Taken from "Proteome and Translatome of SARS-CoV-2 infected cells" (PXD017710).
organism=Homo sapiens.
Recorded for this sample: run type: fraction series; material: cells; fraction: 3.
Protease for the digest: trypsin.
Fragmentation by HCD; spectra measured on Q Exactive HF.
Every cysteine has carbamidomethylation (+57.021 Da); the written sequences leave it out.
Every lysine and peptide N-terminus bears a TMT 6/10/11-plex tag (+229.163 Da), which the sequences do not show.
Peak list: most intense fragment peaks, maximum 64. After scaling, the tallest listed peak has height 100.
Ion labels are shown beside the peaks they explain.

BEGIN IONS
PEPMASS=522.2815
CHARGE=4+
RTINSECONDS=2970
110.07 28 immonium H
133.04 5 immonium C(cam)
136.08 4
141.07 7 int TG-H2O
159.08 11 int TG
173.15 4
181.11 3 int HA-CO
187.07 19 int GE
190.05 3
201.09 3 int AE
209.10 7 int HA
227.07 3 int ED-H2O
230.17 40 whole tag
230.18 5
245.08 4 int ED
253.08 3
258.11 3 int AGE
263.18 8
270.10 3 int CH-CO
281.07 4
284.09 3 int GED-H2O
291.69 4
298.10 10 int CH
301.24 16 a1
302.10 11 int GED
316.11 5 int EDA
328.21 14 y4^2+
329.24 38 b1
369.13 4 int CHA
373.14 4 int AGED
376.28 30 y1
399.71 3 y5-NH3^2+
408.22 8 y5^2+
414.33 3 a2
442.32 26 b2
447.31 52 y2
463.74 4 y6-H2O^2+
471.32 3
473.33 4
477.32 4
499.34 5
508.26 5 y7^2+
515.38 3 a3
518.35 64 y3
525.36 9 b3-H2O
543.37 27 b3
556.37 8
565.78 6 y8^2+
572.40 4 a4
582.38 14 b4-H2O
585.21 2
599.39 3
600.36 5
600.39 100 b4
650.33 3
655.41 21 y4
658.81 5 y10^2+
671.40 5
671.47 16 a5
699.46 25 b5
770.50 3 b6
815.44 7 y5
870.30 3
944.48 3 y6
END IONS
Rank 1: VLTGVAGEDAECHAAK
Confidence: secure, 99%
Formula: C83[13C]8H150N22[15N]2O29S; Calculated monoisotopic mass: 2085.0930 Da; Precursor error: +1.8 ppm; Organism: Homo sapiens